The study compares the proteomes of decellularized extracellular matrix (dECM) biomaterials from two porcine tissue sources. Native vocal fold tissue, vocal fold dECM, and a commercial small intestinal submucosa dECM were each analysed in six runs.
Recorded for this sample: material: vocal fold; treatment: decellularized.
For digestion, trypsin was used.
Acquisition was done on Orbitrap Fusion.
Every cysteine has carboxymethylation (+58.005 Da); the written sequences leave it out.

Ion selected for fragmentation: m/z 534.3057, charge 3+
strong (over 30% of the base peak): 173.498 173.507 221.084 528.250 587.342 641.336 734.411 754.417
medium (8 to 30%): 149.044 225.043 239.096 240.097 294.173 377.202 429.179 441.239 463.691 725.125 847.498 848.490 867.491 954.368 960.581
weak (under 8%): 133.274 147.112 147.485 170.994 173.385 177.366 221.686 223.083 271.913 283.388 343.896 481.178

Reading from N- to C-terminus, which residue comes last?
Lysine, written K.

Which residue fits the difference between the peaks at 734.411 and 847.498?
The difference is 113.087, which corresponds to leucine or isoleucine (L/I), residue mass 113.084.

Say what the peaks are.
147.112 (y(1)); 294.173 (y(5)++); 377.202 (y(3)); 429.179 (b(4)); 528.250 (b(5)); 587.342 (y(5)); 641.336 (b(6)); 734.411 (y(6)); 754.417 (b(7)); 847.498 (y(7)); 867.491 (b(8)); 960.581 (y(8))

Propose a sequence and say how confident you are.
PVCAVLLLFPITEK
Match probability: 99%
Other contenders: none close